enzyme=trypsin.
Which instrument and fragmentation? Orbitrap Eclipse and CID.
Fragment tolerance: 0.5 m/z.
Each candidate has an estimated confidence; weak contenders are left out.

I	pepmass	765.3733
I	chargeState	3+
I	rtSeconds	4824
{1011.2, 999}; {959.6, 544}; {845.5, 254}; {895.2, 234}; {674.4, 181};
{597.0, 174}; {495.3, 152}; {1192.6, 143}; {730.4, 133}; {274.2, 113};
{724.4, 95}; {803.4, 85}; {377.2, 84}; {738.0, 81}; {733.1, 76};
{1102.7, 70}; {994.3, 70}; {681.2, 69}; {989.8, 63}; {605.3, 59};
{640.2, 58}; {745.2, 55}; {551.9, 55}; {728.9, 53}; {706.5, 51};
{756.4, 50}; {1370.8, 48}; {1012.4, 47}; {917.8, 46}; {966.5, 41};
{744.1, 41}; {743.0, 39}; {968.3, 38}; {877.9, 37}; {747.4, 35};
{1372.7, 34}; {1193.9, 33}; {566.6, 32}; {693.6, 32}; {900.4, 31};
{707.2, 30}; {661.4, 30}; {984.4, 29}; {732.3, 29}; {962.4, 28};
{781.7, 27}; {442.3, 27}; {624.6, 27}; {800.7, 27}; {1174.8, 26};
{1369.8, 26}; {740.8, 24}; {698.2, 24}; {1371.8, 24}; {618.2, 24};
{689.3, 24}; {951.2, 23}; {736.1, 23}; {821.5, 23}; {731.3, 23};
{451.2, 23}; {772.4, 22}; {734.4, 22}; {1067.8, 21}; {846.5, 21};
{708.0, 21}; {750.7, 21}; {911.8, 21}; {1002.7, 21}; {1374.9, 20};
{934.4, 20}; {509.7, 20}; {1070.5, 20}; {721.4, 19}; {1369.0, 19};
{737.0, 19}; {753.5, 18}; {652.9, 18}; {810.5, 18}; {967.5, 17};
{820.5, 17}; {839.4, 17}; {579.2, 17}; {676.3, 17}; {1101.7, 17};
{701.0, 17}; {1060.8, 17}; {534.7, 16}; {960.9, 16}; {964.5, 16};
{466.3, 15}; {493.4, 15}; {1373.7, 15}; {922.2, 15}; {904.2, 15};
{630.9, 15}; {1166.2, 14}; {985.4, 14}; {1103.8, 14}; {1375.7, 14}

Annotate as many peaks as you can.
274.2 -> y(3), 377.2 -> y(4), 605.3 -> y(6), 934.4 -> y(10), 442.3 -> b(1), 738.0 -> b(10)(2+), 845.5 -> b(13)(2+), 895.2 -> b(14)(2+), 597.0 -> b(14)(3+), 959.6 -> b(15)(2+), 1011.2 -> b(16)(2+), 674.4 -> b(16)(3+), 730.4 -> b(18)(3+), 724.4 -> b(18)-H2O(3+)

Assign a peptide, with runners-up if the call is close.
[+304.2071]-HPHDIIDDINSGAVECPAS [99%]

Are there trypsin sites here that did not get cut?
It has none.